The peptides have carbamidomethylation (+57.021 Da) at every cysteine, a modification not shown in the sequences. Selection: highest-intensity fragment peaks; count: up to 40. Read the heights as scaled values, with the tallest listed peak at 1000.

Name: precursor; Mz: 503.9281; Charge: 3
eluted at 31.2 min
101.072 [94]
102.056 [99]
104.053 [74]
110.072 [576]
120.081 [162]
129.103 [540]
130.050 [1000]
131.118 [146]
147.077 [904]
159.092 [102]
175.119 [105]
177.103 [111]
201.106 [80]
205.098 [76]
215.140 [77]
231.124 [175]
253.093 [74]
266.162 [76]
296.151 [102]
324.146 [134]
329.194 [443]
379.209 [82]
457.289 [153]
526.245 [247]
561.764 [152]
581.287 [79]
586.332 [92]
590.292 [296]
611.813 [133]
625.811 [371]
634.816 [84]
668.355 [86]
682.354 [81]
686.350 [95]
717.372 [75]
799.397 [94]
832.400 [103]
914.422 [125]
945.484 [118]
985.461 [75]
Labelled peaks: [(147.077, "y1 +Q"), (266.162, "b2 +KH"), (590.292, "b10 2+"), (625.811, "b11 2+ +A"), (682.354, "b12 2+ +L"), (130.050, "y1-NH3"), (581.287, "b10-H2O 2+"), (253.093, "int. HD"), (101.072, "immonium Q"), (102.056, "immonium E"), (110.072, "immonium H")]
Shortlist:
1. KHDGLERDLDALQ 0.90
Calculated monoisotopic mass: 1508.7583 Da
Error: +2.7 ppm
Bond coverage: 4 of 12
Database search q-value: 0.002

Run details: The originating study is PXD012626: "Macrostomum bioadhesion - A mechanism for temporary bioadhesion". Source organism: Macrostomum lignano. Proteolysis was carried out with Lys-N. The spectra come from Q Exactive, and fragmentation was by HCD.